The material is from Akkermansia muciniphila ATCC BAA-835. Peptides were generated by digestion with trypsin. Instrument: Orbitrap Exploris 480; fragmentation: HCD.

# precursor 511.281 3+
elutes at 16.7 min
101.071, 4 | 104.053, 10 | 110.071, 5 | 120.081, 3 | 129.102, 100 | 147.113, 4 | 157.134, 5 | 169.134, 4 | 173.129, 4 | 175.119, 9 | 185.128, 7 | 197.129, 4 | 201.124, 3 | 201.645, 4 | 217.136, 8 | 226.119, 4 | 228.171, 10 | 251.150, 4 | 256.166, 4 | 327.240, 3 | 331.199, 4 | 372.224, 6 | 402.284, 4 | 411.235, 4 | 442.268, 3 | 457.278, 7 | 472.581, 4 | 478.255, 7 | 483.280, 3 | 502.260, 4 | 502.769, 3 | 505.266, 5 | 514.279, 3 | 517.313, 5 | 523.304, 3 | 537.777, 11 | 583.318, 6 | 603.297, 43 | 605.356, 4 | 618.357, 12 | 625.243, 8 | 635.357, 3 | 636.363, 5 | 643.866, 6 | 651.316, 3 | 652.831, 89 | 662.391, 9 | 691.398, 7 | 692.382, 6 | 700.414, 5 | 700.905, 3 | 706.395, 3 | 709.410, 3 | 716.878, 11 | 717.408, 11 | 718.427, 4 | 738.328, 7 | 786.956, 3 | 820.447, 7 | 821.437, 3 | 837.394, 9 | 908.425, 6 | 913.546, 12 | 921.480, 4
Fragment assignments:
175.119  y(1) +R
502.260  y(8)(2+)
537.777  y(9)(2+) +A
603.297  y(10)(2+) +M
652.831  y(11)(2+) +V
716.878  y(12)(2+) +K
478.255  y(12)(3+)
228.171  b(2) +VK
327.240  b(3) +V
514.279  y(4)-NH3
104.053  immonium M
Leading candidate: VKVMANMNIAERR
Match confidence: 90%
PTMs: none
Elemental formula: C63H114N22O18S2
Monoisotopic mass: 1530.8123 Da
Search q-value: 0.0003
Protein's organism: Akkermansia muciniphila
Observed mass: 1530.821 Da
Residues whose order the peaks leave open: N6-R12
Likely also present: VKIKFTPQGKPVVTDVKR, charge 4, m/z 510.81; its peaks: y(3) 402.284, y(4) 517.313, y(5) 618.357, y(8) 913.546